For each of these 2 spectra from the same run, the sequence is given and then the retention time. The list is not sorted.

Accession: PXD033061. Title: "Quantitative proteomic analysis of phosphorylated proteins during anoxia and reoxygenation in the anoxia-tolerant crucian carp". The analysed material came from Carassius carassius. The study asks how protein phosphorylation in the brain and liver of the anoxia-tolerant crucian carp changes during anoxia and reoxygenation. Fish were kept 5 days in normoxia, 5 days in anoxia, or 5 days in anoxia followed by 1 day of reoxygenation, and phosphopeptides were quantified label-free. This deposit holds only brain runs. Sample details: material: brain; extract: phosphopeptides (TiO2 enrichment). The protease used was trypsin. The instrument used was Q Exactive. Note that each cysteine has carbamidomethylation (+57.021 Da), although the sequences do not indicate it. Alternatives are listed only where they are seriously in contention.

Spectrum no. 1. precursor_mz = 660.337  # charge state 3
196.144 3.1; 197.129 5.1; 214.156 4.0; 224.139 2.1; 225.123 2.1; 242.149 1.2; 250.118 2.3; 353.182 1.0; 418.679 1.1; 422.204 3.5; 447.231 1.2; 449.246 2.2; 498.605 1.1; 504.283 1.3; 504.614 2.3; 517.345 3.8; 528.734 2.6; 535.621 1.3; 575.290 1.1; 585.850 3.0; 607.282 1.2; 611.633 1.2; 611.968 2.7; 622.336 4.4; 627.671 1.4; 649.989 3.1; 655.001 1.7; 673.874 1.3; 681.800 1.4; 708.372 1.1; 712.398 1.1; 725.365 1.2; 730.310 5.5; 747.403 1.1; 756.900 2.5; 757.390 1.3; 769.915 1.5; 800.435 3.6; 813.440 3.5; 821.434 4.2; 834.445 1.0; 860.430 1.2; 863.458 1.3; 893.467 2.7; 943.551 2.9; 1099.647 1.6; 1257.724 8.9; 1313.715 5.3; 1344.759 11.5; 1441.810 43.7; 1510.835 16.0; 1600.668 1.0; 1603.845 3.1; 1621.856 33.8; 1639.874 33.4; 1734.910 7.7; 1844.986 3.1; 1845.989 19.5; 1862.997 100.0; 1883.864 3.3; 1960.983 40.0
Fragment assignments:
214.156: a(2)
224.139: b(2)-H2O
225.123: b(2)-NH3
242.149: b(2)
353.182: b(3)-H2O
517.345: y(4)
585.850: y(10)(2+)
627.671: parent-H3PO4(3+)
712.398: y(13)-H2O(2+)
860.430: y(15)-H2O(2+)
943.551: y(8)
1099.647: y(9)
1257.724: y(11)
1344.759: y(12)
1441.810: y(13)
1510.835: y(14)-H3PO4
1639.874: y(15)-H3PO4
1734.910: b(16)-H3PO4
Leading candidate: QLES[Phospho]PSSARPLTDTLRK, probability 99%
RT (min): 49.5

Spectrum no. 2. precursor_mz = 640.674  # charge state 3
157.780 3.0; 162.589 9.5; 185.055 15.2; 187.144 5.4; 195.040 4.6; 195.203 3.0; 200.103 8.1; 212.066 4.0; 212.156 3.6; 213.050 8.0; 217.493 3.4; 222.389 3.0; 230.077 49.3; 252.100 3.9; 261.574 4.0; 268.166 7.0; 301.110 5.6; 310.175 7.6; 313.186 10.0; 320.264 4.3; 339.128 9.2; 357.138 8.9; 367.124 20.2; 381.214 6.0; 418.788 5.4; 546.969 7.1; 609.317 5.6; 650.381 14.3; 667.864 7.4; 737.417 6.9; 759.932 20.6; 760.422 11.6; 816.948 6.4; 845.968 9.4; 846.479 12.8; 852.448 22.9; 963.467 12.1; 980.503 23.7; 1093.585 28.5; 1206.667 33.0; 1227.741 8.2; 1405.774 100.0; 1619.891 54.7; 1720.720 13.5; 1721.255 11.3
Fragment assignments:
200.103: internal AQ
212.066: b(2)-H2O
213.050: b(2)-NH3
230.077: b(2)
301.110: b(3)
310.175: y(2)
313.186: internal LAQ
381.214: y(3)
609.317: y(5)
667.864: y(11)(2+)
737.417: y(6)
759.932: y(13)(2+)
845.968: y(15)(2+)
852.448: y(7)
963.467: y(8)-NH3
980.503: y(8)
1093.585: y(9)
1206.667: y(10)
1405.774: y(12)
1619.891: y(14)
Leading candidate: DNATLAQLLQDKLDAYK, probability 99%
RT (min): 132.0